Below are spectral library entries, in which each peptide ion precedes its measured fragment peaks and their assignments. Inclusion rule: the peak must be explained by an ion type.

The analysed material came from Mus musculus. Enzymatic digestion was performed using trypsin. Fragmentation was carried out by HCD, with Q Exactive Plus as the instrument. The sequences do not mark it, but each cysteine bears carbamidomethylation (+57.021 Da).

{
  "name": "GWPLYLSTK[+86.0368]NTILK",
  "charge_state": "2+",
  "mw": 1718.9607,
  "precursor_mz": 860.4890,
  "peakList": [[129.10,44,"y1-H2O"],[130.09,25,"y1-NH3"],[136.08,68,"imm Y"],[147.11,37,"y1"],[159.09,21,"imm W"],[216.11,45,"a2"],[244.11,76,"b2"],[260.20,22,"y2"],[329.18,30,"int(NTI)"],[341.16,30,"b3"],[374.21,61,"int(PLY)"],[430.23,18,"int(TK[+86.0368]N)"],[474.33,19,"y4"],[588.38,18,"y5"],[802.50,20,"y6"],[903.56,20,"y7"],[990.58,100,"y8"],[1103.66,76,"y9"],[1266.73,81,"y10"],[1379.81,21,"y11"]]
}
Estimated probability: 0.90